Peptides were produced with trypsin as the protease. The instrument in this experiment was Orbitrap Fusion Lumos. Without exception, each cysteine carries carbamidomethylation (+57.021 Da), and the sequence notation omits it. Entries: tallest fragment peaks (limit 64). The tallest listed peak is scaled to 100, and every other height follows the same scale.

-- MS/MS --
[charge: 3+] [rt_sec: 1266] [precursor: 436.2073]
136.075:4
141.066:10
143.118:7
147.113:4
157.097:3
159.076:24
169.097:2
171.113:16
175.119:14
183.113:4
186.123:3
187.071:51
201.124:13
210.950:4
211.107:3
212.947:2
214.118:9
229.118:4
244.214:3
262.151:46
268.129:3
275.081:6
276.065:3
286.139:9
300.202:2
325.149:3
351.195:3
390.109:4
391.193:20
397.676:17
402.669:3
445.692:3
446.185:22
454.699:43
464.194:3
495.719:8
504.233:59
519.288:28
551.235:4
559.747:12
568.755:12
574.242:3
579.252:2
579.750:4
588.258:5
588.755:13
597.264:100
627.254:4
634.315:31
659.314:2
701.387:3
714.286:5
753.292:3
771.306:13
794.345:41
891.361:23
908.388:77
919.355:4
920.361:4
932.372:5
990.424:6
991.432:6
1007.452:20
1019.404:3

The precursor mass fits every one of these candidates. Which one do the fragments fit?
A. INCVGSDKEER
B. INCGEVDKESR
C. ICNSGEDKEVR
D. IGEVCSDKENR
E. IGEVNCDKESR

E fits best. The b and y ions that match come to 2 for A, 6 for B, 2 for C, 8 for D and 14 for E.

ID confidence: 99%
Labelled peaks: 597.26 is y10++, 908.39 is y7, 504.23 is y8++, 187.07 is internal GE, 262.15 is y2, 454.70 is y7++, 794.35 is y6, 634.32 is y5, 519.29 is y4, 159.08 is internal GE-CO, 891.36 is y7-NH3, 446.19 is y7-NH3++, 1007.45 is y8, 391.19 is y3, 397.68 is y6++, 171.11 is b2, 175.12 is y1, 588.76 is y10-NH3++, 201.12 is internal EV-CO, 568.76 is y9++, 559.75 is y9-H2O++, 286.14 is internal GEV, 214.12 is internal VN, 495.72 is y8-NH3++, 143.12 is a2, 991.43 is y8-NH3 13C, 990.42 is y8-NH3, 275.08 is internal NC, 588.26 is y10-H2O++, 229.12 is internal EV, 390.11 is internal NCD, 445.69 is y7-H2O++, 211.11 is internal EV-H2O, 186.12 is internal VN-CO, 276.07 is internal CD, 268.13 is internal GEV-H2O